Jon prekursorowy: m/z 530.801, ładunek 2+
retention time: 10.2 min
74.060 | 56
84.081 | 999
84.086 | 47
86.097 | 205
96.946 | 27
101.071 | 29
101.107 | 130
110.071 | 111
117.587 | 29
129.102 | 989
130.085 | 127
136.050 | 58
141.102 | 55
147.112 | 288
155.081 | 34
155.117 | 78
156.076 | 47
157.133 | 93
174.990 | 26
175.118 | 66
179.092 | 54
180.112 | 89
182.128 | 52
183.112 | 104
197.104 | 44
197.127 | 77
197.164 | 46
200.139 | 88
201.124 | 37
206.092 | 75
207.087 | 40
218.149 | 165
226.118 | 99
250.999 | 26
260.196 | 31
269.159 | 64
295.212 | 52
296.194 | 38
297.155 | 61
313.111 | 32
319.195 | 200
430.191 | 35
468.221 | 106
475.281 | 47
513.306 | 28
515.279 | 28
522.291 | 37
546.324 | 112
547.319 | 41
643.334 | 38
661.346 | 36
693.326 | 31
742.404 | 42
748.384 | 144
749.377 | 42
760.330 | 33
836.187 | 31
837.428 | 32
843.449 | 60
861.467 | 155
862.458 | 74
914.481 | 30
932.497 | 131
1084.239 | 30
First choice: KALSDAGVTAK (0.99)
Cleavages seen: 10 of 10
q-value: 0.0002
Taxon: Nitrospira moscoviensis
Precursor neutral mass: 1059.587 Da
Assigned peaks: y1 +K = 147.112, y2 +A = 218.149, y3 +T = 319.195, y5 +GV = 475.281, y6 +A = 546.324, y7 +D = 661.346, y8 +S = 748.384, y9 +L = 861.467, y10 +A = 932.497, b2 +KA = 200.139, b5 +LSD = 515.279, b7 +AG = 643.334, b8 +V = 742.404, b9 +T = 843.449, b10 +A = 914.481, y1-18 = 129.102, y1-17 = 130.085, y2-17 = 201.124, b2-18 = 182.128, b2-17 = 183.112, b3-18 = 295.212, b3-17 = 296.194, a1 = 101.107, prec-17(2+) = 522.291, Imm-T = 74.060, Imm-K-17 = 84.081, Imm-L/I = 86.097

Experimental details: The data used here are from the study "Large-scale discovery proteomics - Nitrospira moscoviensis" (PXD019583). The biological material was derived from Nitrospira moscoviensis. Experimental condition: run type: fraction series; strain: M-1; genome: NZ_CP011801.1; material: cells; medium: NOB mineral salts medium with nitrite; setting: membrane bioreactor, steady state; extract: soluble protein fraction, high pH reversed-phase fractionated; fraction: high pH fraction 2. Proteins were cut into peptides with trypsin. Spectra were acquired on Q Exactive.